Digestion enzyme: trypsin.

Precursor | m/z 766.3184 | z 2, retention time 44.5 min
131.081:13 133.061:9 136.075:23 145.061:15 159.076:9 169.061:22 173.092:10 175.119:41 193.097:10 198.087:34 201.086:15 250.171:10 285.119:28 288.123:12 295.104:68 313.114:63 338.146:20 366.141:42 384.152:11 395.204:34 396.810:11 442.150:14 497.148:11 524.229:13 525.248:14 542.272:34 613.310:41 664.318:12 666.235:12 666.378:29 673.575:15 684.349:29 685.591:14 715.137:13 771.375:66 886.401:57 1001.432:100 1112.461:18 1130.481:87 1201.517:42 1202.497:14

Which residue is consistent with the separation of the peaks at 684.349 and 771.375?
With a residue mass of 87.032, serine (S) matches the gap of 87.026.

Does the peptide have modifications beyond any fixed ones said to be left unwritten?
No reportable modification.

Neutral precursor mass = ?
1530.622 Da, i.e. (m/z − 1.00728) × 2.

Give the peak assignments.
ion	m/z
y1 +R	175.119
y3 +GY	395.204
y4 +F	542.272
y5 +A	613.310
y6 +A	684.349
y7 +S	771.375
y8 +D	886.401
y9 +D	1001.432
y10 +E	1130.481
y11 +A	1201.517
y4-NH3	525.248
y10-H2O	1112.461
b2-H2O	169.061
b4-H2O	313.114
b5-H2O	384.152
a2	159.076
internal GS	145.061
internal AE-CO	173.092
internal AE	201.086
imm(Y)	136.075

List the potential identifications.
EGGSAEDDSAAFGYR
Conf.: 99%
Next best: none in contention

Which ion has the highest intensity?
That's y9 at m/z 1001.432, in other words the last 9 residues (DDSAAFGYR), charge 1+.

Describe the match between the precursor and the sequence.
Theoretical m/z = 766.3184, thus error = 0.0 ppm.

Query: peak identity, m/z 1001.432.
It is y9 at m/z 1001.432: the last 9 residues (DDSAAFGYR), charge 1+.

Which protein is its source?
Highwire (PTSG_02092, F2U2L8, Salpingoeca rosetta), residues 1974 to 1988.